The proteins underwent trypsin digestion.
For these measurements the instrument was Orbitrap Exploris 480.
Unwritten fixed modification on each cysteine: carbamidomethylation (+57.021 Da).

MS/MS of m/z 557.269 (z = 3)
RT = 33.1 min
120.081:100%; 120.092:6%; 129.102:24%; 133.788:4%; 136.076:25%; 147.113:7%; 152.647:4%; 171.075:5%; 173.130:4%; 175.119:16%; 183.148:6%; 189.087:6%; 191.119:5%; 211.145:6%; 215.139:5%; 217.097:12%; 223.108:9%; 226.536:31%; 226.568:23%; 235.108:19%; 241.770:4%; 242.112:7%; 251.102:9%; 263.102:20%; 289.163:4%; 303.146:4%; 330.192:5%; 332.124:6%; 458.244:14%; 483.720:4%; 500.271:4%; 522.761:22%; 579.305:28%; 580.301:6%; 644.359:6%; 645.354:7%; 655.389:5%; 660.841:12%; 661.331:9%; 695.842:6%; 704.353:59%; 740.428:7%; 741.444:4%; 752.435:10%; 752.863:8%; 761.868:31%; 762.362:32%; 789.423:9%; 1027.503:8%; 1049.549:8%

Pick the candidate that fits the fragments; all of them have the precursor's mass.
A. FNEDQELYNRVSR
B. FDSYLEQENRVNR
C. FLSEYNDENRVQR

Candidate B: FDSYLEQENRVNR. Matched b and y ion counts: 2 for A, 9 for B and 2 for C.

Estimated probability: 99%
Annotation: imm F 120.081 | imm Y 136.076 | y1 175.119 | internal-SY-28 223.108 | a2 235.108 | internal-SY 251.102 | b2 263.102 | y2 289.163 | b3-18 332.124 | y7^2 458.244 | y8^2 522.761 | y9^2 579.305 | y10^2 660.841 | y11-17^2 695.842 | y11^2 704.353 | y12-18^2 752.863 | y12^2 761.868 | y8-17 1027.503